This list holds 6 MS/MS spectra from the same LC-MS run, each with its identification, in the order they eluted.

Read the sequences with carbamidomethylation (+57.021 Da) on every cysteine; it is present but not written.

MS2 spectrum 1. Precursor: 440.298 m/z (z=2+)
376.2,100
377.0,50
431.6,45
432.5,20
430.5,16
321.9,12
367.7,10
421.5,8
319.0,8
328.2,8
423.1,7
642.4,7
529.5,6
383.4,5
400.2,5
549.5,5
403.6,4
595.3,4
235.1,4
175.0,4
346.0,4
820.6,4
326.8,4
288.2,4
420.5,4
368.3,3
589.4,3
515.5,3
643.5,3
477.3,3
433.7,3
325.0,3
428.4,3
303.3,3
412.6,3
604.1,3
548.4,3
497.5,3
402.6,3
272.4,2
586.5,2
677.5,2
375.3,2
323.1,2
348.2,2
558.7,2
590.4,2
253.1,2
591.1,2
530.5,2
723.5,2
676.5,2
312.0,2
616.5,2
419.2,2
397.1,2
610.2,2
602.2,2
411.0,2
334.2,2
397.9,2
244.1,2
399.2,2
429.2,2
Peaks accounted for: 253.1 = b(2)-NH3 | 367.7 = b(6)^2 | 400.2 = y(3) | 431.6 = p-H2O^2 | 723.5 = y(6)
Assignment: RILPRPK (strong, 90%)
Chemical formula: C40H74N14O8 | Matched intensity: 15% | Protein: 40S ribosomal protein S7 (LEL_08117, A0A168F1N6) | Observed mass: 878.581 Da | Order taken from the database: I2-P4, R5-P6

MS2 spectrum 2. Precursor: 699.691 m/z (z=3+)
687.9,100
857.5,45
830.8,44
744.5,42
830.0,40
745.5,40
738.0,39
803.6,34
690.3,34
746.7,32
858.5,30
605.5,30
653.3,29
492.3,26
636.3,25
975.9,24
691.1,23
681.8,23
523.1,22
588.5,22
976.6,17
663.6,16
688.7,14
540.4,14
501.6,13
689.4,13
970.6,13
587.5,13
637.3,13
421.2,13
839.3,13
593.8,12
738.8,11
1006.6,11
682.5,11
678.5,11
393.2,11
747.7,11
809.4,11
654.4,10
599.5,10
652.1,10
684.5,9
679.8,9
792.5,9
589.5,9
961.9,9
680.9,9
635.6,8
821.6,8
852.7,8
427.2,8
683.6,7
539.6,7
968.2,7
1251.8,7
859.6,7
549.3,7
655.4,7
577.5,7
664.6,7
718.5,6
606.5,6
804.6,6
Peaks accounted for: 421.2 = b(4) | 492.3 = y(4) | 539.6 = b(10)^2 | 605.5 = y(5) | 606.5 = y(5) iso1 | 690.3 = b(14)^2 | 718.5 = y(6) | 738.0 = b(15)-H2O^2 | 746.7 = b(15)^2 | 803.6 = b(16)^2 | 839.3 = y(16)^2 | 961.9 = b(19)^2
Assignment: YSGLPANQVFGSGTILDTTR (strong, 90%)
Chemical formula: C92H145N25O31 | Matched intensity: 22% | Protein: L-lactate dehydrogenase (LEL_02241, A0A162IVL5) | Observed mass: 2096.051 Da | Order taken from the database: Y1-L4, P5-F10, G11-T14, D17-T19

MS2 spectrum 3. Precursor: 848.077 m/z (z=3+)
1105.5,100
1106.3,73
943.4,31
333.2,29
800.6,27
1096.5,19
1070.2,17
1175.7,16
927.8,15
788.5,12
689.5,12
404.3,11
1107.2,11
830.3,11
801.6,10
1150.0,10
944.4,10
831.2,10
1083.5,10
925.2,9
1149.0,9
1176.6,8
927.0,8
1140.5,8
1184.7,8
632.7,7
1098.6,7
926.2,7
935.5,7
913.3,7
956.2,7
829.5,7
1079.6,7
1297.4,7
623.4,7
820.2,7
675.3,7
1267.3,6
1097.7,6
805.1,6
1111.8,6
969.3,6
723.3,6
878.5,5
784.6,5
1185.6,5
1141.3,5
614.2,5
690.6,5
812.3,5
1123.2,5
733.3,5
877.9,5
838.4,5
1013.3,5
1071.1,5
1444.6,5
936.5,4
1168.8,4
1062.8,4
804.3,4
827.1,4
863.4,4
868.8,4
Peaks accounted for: 333.2 = y(3) | 404.3 = y(4) | 623.4 = y(11)^2 | 689.5 = y(7) | 690.6 = y(7) iso1 | 788.5 = y(8) | 800.6 = y(15)^2 | 830.3 = b(9) | 877.9 = b(17)^2 | 927.8 = b(18)^2 | 935.5 = y(9) | 936.5 = y(9) iso1 | 943.4 = b(10) | 944.4 = b(10) iso1 | 1070.2 = b(21)^2 | 1079.6 = y(21)^2 | 1096.5 = b(22)-H2O^2 | 1098.6 = y(10) | 1105.5 = b(22)^2 | 1123.2 = y(22)^2 | 1149.0 = b(23)^2 | 1175.7 = b(24)-H2O^2 | 1184.7 = b(24)^2 | 1444.6 = b(15)
Assignment: AILSGEGDSLPEGAFYM(+15.99)VGDLASAR (very strong, 99%)
Chemical formula: C110H172N28O39S | Matched intensity: 54% | Protein: ATP synthase subunit beta (LEL_05987, A0A168GC89) | Observed mass: 2541.209 Da | Order taken from the database: A1-L3, G5-S9, P11-A14, G19-L21

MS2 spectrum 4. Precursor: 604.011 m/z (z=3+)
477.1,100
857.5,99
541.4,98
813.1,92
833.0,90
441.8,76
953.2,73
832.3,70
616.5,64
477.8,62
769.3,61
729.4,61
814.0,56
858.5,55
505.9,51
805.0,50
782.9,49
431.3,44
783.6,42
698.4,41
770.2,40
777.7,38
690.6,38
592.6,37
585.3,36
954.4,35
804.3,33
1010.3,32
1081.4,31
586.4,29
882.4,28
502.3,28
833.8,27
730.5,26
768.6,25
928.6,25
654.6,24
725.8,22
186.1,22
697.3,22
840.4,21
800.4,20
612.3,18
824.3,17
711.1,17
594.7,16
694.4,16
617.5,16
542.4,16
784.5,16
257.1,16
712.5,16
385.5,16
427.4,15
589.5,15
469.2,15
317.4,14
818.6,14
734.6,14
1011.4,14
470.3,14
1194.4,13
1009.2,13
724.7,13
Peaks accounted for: 186.1 = b(2) | 257.1 = b(3) | 431.3 = y(4) | 441.8 = b(10)^2 | 469.2 = b(6)-NH3 | 477.1 = b(11)^2 | 502.3 = y(5) | 505.9 = b(12)^2 | 541.4 = b(13)^2 | 585.3 = b(7) | 616.5 = y(6) | 617.5 = y(6) iso1 | 690.6 = b(16)^2 | 698.4 = b(8) or y(15)^2 | 712.5 = y(7)-NH3 | 729.4 = y(7) | 730.5 = y(7) iso1 | 768.6 = y(17)-H2O^2 | 769.3 = b(9) | 770.2 = b(9) iso1 | 777.7 = y(17)^2 | 782.9 = b(18)^2 | 800.4 = y(8) | 813.1 = y(18)^2 | 832.3 = b(19)^2 | 857.5 = y(9) | 858.5 = y(9) iso1 | 882.4 = b(10) | 928.6 = y(10)
Assignment: NAASAAVLAIAGAINANAVK (very strong, 99%)
Chemical formula: C78H136N24O25 | Matched intensity: 58% | Protein: Elongation factor 3 (LEL_09304, A0A162MXA6) | Observed mass: 1809.011 Da | Order taken from the database: N1-A2, S4-V7, L8-A9, N17-A18

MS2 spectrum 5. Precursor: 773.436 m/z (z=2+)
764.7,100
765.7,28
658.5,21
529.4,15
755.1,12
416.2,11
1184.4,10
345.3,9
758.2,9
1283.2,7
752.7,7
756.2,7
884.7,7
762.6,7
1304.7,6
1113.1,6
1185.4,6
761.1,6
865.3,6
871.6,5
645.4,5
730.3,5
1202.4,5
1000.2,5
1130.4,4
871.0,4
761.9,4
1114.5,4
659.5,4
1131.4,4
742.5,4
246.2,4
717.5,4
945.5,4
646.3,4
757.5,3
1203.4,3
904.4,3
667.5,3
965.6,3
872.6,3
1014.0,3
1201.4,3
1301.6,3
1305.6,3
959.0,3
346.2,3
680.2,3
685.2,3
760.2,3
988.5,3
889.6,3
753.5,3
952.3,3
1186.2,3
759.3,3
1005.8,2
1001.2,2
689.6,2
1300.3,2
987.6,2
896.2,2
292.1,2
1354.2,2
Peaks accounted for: 246.2 = y(2) | 345.3 = y(3) | 416.2 = y(4) | 529.4 = y(5) | 645.4 = b(5)-NH3 | 658.5 = y(6) | 659.5 = y(6) iso1 | 757.5 = b(6)-H2O | 758.2 = b(6)-NH3 | 759.3 = b(6)-NH3 iso1 | 764.7 = p-H2O^2 | 871.6 = b(7)-NH3 | 872.6 = b(7)-NH3 iso1 | 884.7 = y(8) | 1184.4 = b(10)-NH3 | 1185.4 = b(10)-NH3 iso1 | 1304.7 = y(11) | 1305.6 = y(11) iso1
Assignment: QIYQEIIELAVAR (very strong, 99%)
Chemical formula: C70H116N18O21 | Matched intensity: 52% | Protein: NAD-specific glutamate dehydrogenase (LEL_02317, A0A168I6L0) | Observed mass: 1544.857 Da | Order taken from the database: Q1-I2, Y3-E5, A12-R13

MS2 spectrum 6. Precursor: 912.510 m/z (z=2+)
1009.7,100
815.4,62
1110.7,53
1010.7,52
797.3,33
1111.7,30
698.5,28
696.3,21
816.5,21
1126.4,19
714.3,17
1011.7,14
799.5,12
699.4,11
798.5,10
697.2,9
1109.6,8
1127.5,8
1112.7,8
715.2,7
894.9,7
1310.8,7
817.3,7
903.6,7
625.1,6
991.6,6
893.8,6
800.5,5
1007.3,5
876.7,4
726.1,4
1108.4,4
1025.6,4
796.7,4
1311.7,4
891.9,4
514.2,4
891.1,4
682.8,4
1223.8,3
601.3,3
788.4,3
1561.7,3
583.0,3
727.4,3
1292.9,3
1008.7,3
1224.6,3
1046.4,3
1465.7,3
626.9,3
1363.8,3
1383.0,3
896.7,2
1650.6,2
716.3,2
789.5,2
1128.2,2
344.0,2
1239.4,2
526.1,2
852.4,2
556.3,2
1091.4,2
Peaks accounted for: 344.0 = b(3) | 514.2 = b(5) | 696.3 = b(7)-H2O | 697.2 = b(7)-H2O iso1 | 698.5 = y(6) | 699.4 = y(6) iso1 | 714.3 = b(7) | 715.2 = b(7) iso1 | 797.3 = b(8)-H2O | 798.5 = b(8)-H2O iso1 | 799.5 = y(7) | 800.5 = y(7) iso1 | 815.4 = b(8) | 816.5 = b(8) iso1 | 903.6 = p-H2O^2 | 991.6 = y(9)-H2O | 1009.7 = y(9) | 1010.7 = y(9) iso1 | 1025.6 = b(10) | 1110.7 = y(10) | 1111.7 = y(10) iso1 | 1126.4 = b(11) | 1127.5 = b(11) iso1 | 1292.9 = y(12)-H2O | 1310.8 = y(12) | 1311.7 = y(12) iso1 | 1363.8 = y(13)-H2O | 1465.7 = b(14)
Assignment: DLDVASLTPLTPEIIAR (very strong, 99%)
Chemical formula: C81H138N20O27 | Matched intensity: 79% | Protein: Eukaryotic translation initiation factor 2 subunit gamma (LEL_02163, A0A162L0L0) | Observed mass: 1823.005 Da | Order taken from the database: D1-D3, V4-A5, S6-L7, P9-L10, P12-I14, I15-R17

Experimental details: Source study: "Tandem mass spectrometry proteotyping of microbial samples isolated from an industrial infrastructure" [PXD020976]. Protein digestion was performed with trypsin. Spectrometer: LTQ Orbitrap. The fragment scans are low resolution (about ±0.5 m/z).